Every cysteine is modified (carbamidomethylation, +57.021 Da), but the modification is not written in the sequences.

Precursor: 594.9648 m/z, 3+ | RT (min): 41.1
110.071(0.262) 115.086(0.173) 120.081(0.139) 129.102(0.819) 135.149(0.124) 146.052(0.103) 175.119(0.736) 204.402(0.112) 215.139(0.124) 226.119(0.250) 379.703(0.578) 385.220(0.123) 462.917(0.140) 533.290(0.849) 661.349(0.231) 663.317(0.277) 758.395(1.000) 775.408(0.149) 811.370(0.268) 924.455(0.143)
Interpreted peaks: 175.119: y1 +R | 533.290: y5 | 661.349: y6 +Q | 758.395: y7 +P | 379.703: y7++ | 811.370: b7 | 924.455: b8 +I | 215.139: int IT | 226.119: int PQ
Possible identities:
#1 KGVYM[Oxidation]TDITPQGVAMR: strong, 90%
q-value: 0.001; Measured neutral mass: 1781.873 Da; Residues the ladder does not order: K1-D7, G12-M15

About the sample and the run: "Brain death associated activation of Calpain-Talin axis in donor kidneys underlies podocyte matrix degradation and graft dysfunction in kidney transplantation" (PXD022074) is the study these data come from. organism=Homo sapiens. The protein sample was treated with trypsin for digestion. Instrument: Q Exactive HF.